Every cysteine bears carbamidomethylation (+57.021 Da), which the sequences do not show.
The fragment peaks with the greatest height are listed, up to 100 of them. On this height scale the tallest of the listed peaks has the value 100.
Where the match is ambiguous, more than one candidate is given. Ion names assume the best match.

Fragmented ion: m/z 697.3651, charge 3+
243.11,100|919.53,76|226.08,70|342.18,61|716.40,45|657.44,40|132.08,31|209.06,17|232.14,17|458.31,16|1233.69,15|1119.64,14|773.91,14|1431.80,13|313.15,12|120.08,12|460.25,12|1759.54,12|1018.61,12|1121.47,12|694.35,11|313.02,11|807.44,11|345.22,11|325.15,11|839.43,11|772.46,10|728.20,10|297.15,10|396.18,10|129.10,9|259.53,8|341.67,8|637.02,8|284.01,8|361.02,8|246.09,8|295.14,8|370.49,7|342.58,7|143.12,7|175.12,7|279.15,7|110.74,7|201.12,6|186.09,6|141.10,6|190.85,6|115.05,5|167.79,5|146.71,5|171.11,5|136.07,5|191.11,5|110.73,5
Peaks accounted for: 458.31 -> y4, 657.44 -> y6 +AK, 772.46 -> y7 +D, 919.53 -> y8 +F, 1018.61 -> y9 +V, 1119.64 -> y10 +T, 1233.69 -> y11 +N, 1431.80 -> y13 +PT, 716.40 -> y13(2+), 773.91 -> y14(2+) +N[Deamidated], 839.43 -> y15(2+) +M, 243.11 -> b2 +NQ, 342.18 -> b3 +V, 171.11 -> y2-H2O, 226.08 -> b2-NH3, 325.15 -> b3-NH3, 396.18 -> b4-NH3, 201.12 -> int. TV, 295.14 -> int. PTN-H2O, 313.15 -> int. PTN, 120.08 -> immonium F
Interpretation: NQVAMN[Deamidated]PTNTVFDAKRLIG
P(correct): 55%
Runners-up: NQVAMNPTNTVFDAKRLIG via the M+1 peak (prob. 35%)
Either deamidation, or the instrument picked a heavier isotope.
From protein: Heat shock cognate 71 kDa protein (HSPA8, P11142) | Taxon: Homo sapiens | Precursor neutral mass: 2089.073 Da

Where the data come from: The origin of the sample is Homo sapiens. These are HCD spectra.